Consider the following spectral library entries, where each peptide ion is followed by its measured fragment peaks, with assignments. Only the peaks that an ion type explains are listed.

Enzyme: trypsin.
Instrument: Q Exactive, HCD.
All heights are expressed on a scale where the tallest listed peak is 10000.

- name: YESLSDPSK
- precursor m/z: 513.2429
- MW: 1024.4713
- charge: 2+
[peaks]
> 129.102 414 (y1-H2O)
> 130.086 257 (y1-NH3)
> 136.076 10000 (immonium Y)
> 147.113 779 (y1)
> 157.096 150 (int PS-CO)
> 173.129 605 (int SL-CO)
> 185.093 410 (int PS)
> 201.123 540 (int SL)
> 216.134 268 (y2-H2O)
> 234.145 873 (y2)
> 265.118 4336 (a2)
> 293.113 1377 (b2)
> 313.189 550 (y3-H2O)
> 331.198 5415 (y3)
> 362.135 330 (b3-H2O)
> 380.145 335 (b3)
> 403.183 151 (int SLSD)
> 446.225 341 (y4)
> 533.258 778 (y5)
> 646.340 275 (y6)
> 733.373 1450 (y7)
> 844.404 109 (y8-H2O)
> 862.413 225 (y8)
Conf.: near certain

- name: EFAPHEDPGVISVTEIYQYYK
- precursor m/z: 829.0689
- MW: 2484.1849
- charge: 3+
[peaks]
> 120.081 2366 (immonium F)
> 129.102 1661 (y1-H2O)
> 130.087 1890 (y1-NH3)
> 136.076 2905 (immonium Y)
> 147.113 3303 (y1)
> 159.113 2306 (int SV-CO)
> 173.128 837 (int IS-CO)
> 183.113 2487 (int IS-H2O)
> 187.108 1246 (int SV)
> 201.124 2191 (int IS)
> 203.102 1071 (int TE-CO)
> 231.096 2537 (int TE)
> 235.119 937 (int PH)
> 249.124 1257 (a2)
> 270.144 1901 (int SVT-H2O)
> 277.118 945 (b2)
> 288.156 819 (int SVT)
> 292.129 3247 (int YQ)
> 310.176 3342 (y2)
> 344.182 1498 (int TEI)
> 405.213 1278 (int IYQ)
> 417.198 784 (int SVTE)
> 455.193 1893 (int YQY)
> 473.240 5010 (y3)
> 479.188 3328 (int PHED)
> 540.243 1863 (b10++)
> 582.262 820 (b5)
> 583.289 1193 (y4-H2O)
> 584.274 1910 (y4-NH3)
> 601.298 2632 (y4)
> 631.296 1693 (b12-H2O++)
> 633.267 947 (int PHEDPG)
> 693.297 860 (b6-H2O)
> 711.311 1472 (b6)
> 731.354 720 (b14-H2O++)
> 764.361 7148 (y5)
> 808.327 3330 (b7-H2O)
> 826.337 3350 (b7)
> 877.446 4653 (y6)
> 962.402 3816 (b9-H2O)
> 980.411 5791 (b9)
> 1006.489 3606 (y7)
> 1051.481 1288 (a10)
> 1061.471 3289 (b10-H2O)
> 1079.480 10000 (b10)
> 1107.536 7573 (y8)
> 1192.564 1742 (b11)
> 1206.600 1437 (y9)
> 1261.592 1923 (b12-H2O)
> 1293.639 3311 (y10)
Conf.: near certain

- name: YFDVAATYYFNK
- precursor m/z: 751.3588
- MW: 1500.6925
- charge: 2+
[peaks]
> 120.081 3264 (immonium F)
> 129.102 1270 (y1-H2O)
> 130.086 224 (y1-NH3)
> 136.076 10000 (immonium Y)
> 147.113 834 (y1)
> 187.108 633 (int DV-CO)
> 215.103 407 (int DV)
> 235.108 416 (int FD-CO)
> 244.129 641 (y2-NH3)
> 261.156 1465 (y2)
> 262.118 214 (int FN)
> 263.102 637 (int FD)
> 265.119 243 (int TY)
> 283.144 6685 (a2)
> 286.138 605 (int DVA)
> 311.139 2235 (b2)
> 318.145 377 (int ATY-H2O)
> 327.133 366 (int YY)
> 336.157 196 (int ATY)
> 357.177 219 (int DVAA)
> 362.174 572 (int FDV)
> 408.225 1979 (y3)
> 426.166 5215 (b3)
> 428.181 503 (int TYY)
> 433.208 277 (int FDVA)
> 525.235 273 (b4)
> 571.288 1770 (y4)
> 734.352 861 (y5)
> 835.402 968 (y6)
> 906.435 1384 (y7)
> 977.474 2039 (y8)
> 1191.571 1165 (y10)
Conf.: near certain

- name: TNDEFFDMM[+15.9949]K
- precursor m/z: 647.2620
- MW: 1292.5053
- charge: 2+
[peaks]
> 120.081 9709 (immonium F)
> 129.102 10000 (y1-H2O)
> 130.086 1583 (y1-NH3)
> 147.113 3228 (y1)
> 199.071 1923 (b2-NH3)
> 216.098 6506 (b2)
> 277.120 4472 (y2-NH3)
> 294.148 2183 (y2)
> 314.099 2813 (b3-NH3)
> 331.124 2524 (b3)
> 361.190 1611 (y3-CH4SO)
> 425.191 1520 (y3)
> 476.216 1550 (y4-CH4SO)
> 540.216 2228 (y4)
> 623.281 2759 (y5-CH4SO)
> 687.285 3270 (y5)
> 770.352 3510 (y6-CH4SO)
> 834.347 2331 (y6)
> 899.397 1910 (y7-CH4SO)
> 1014.421 2870 (y8-CH4SO)
> 1078.413 1191 (y8)
Conf.: very likely
Lower-ranked matches: TNDEFFDM[+15.9949]MK [long shot]

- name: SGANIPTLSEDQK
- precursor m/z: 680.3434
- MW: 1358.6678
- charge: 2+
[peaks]
> 129.103 1378 (y1-H2O)
> 145.061 1226 (b2)
> 147.112 348 (y1)
> 173.128 333 (int LS-CO)
> 186.088 1455 (int AN)
> 187.144 632 (int TL-CO)
> 197.128 341 (int TL-H2O)
> 199.109 266 (int PT)
> 200.139 677 (int NI-CO)
> 201.124 302 (int LS)
> 215.140 268 (int TL)
> 216.097 1240 (b3)
> 228.135 513 (int NI)
> 243.109 493 (int GAN)
> 257.162 407 (y2-H2O)
> 258.145 768 (y2-NH3)
> 275.170 771 (y2)
> 312.129 327 (b4-H2O)
> 313.113 418 (b4-NH3)
> 330.140 4275 (b4)
> 390.196 671 (y3)
> 415.228 1509 (a5)
> 426.199 1786 (b5-NH3)
> 443.226 2102 (b5)
> 459.230 388 (y8++)
> 519.238 313 (y4)
> 606.274 1230 (y5)
> 643.293 1646 (int PTLSED)
> 719.353 666 (y6)
> 820.404 552 (y7)
> 899.451 732 (y8-H2O)
> 900.441 581 (y8-NH3)
> 917.456 10000 (y8)
> 1030.553 352 (y9)
Conf.: near certain